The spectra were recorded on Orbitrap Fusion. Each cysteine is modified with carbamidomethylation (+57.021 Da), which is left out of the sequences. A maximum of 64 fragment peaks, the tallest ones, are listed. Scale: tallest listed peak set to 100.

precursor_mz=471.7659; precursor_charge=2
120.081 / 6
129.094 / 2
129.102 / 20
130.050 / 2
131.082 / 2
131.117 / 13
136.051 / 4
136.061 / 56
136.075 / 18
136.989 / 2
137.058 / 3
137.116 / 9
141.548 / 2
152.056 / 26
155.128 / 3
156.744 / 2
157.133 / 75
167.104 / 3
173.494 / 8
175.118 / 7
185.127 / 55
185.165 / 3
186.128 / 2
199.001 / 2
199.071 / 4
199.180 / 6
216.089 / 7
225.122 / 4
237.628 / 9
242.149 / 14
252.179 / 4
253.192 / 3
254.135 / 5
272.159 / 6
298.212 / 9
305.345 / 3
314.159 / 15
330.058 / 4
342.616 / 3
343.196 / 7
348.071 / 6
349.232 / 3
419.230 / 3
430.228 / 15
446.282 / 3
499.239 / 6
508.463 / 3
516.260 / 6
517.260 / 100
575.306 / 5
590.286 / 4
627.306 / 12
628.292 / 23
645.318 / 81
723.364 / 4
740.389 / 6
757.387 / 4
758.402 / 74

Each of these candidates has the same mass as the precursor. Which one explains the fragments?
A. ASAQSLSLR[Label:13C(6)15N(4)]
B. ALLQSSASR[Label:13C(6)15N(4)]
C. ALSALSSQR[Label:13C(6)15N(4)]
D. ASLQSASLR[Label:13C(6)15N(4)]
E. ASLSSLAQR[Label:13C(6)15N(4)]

Final answer: B, ALLQSSASR[Label:13C(6)15N(4)]. Matched ions (b and y): 4 for A, 8 for B, 4 for C, 5 for D and 3 for E.

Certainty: 0.99
Annotated peaks: 157.133: a2 | 185.127: b2 | 186.128: b2 M+1 | 242.149: int(LQ) | 272.159: y2 | 298.212: b3 | 314.159: y6-H2O++ | 343.196: y3 | 430.228: y4 | 517.260: y5 | 627.306: y6-H2O | 628.292: y6-NH3 | 645.318: y6 | 740.389: b8-H2O | 758.402: b8